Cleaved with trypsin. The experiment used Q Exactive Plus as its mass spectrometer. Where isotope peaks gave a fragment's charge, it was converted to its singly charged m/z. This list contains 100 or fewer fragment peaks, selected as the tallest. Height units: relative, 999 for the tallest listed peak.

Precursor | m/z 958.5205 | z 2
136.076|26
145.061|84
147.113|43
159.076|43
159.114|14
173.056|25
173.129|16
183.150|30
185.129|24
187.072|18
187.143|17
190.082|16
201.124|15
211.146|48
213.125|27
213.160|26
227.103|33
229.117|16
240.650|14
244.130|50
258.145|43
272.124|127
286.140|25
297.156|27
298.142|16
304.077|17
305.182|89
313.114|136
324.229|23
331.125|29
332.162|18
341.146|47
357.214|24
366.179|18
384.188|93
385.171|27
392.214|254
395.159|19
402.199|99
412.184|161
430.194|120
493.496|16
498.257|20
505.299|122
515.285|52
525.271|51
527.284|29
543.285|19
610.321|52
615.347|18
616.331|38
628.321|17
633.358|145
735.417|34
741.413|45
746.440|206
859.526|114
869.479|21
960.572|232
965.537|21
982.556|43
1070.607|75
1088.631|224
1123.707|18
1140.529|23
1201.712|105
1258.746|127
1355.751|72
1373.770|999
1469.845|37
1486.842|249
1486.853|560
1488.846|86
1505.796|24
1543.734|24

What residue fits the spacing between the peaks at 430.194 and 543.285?
The two peaks differ by 113.091; this matches leucine or isoleucine (L/I), residue mass 113.084.

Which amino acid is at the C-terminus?
Lysine, symbol K.

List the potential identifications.
#1 SAN[Deamidated]GVLN[Deamidated]GLQTLLQISSAK 0.98

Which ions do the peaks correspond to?
internal N[Deamidated]G-CO 145.061, y1 147.113, b2 159.076, internal N[Deamidated]G 173.056, internal AN[Deamidated] 187.072, y2-NH3 201.124, internal VL 213.160, internal LN[Deamidated] 229.117, internal N[Deamidated]GV 272.124, internal LN[Deamidated]G 286.140, y3 305.182, b4-H2O 313.114, b4 331.125, y4 392.214, a5 402.199, b5-H2O 412.184, b5 430.194, y5 505.299, a6 515.285, b6-H2O 525.271, b6 543.285, y6-H2O 615.347, y6-NH3 616.331, y6 633.358, y14-NH3++ 735.417, y7 746.440, y8 859.526, y9 960.572, y10 1088.631, y11 1201.712, y12 1258.746, y13-H2O 1355.751, y13 1373.770, y14 1486.853

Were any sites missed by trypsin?
Missed sites: 0.

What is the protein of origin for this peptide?
beta-N-acetylhexosaminidase (SAMN05444388_102368, A0A1M5J3F4), residues 115 to 133.

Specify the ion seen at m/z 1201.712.
The ion y11 gives the peak at m/z 1201.712; it corresponds to the last 11 residues (LQTLLQISSAK), charge 1+.

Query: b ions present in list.
b2, b4, b5 and b6.